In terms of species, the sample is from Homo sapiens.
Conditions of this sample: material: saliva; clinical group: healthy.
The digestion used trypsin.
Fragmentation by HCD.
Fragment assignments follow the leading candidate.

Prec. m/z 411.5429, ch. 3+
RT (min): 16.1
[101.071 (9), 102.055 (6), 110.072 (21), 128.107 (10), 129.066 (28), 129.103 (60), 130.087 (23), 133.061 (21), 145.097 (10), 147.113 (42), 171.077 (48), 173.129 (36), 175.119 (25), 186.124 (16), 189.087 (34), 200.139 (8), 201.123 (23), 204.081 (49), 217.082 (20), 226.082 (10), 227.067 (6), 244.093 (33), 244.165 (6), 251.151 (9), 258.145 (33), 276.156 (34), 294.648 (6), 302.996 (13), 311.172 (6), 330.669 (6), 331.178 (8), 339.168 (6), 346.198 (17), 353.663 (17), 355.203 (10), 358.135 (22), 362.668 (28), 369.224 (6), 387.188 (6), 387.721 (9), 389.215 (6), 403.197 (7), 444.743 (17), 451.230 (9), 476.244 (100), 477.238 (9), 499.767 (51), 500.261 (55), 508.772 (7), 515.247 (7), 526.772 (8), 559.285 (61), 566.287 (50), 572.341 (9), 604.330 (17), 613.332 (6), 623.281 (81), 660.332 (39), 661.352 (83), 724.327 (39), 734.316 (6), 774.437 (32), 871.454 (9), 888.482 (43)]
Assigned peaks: 147.113 -> y(1) +K, 276.156 -> y(2) +E, 604.330 -> y(5) +KAE, 661.352 -> y(6) +G, 331.178 -> y(6) 2+, 774.437 -> y(7) +L, 387.721 -> y(7) 2+, 888.482 -> y(8) +N, 444.743 -> y(8) 2+, 508.772 -> y(9) 2+ +Q, 566.287 -> y(10) 2+ +D, 217.082 -> b(2) +TD, 129.103 -> y(1)-H2O, 130.087 -> y(1)-NH3, 258.145 -> y(2)-H2O, 387.188 -> y(3)-H2O, 871.454 -> y(8)-NH3, 499.767 -> y(9)-H2O 2+, 500.261 -> y(9)-NH3 2+, 189.087 -> a(2), 186.124 -> internal GK, 200.139 -> internal KA, 244.093 -> internal DQ, 358.135 -> internal DQN, 101.071 -> imm(Q), 102.055 -> imm(E)
Top candidate: TDQNLGKAEEK, 99%
Modifications: none | Theoretical neutral mass: 1231.6044 Da | Mass error: +2.0 ppm | Backbone bonds with an ion: 8 of 10 | Taxon: Homo sapiens | Neutral mass: 1231.607 Da | Order not shown by the fragments: K7-E9